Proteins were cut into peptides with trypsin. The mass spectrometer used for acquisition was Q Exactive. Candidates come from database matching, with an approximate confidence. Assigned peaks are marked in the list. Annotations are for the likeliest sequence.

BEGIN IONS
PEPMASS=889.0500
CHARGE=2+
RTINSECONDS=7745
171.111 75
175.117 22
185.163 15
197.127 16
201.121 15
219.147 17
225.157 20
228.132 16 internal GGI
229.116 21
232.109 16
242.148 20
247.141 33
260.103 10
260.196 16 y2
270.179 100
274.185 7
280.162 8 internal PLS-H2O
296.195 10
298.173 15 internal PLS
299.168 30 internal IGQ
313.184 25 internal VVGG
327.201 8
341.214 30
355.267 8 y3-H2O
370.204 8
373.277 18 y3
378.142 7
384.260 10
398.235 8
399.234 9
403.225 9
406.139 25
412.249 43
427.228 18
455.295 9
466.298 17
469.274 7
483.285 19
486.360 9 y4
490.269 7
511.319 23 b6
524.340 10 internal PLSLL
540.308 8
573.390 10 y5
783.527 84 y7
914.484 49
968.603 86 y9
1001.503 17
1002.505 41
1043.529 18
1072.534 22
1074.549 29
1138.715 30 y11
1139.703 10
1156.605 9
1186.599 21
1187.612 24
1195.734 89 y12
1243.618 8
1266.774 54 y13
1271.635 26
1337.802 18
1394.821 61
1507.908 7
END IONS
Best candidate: VVVVGGAGGIGQPLSLLLK - 0.99
Mods: none
Molecular formula: C82H145N21O22
Precursor error: -1.0 ppm
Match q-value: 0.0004
Precursor neutral mass: 1776.085 Da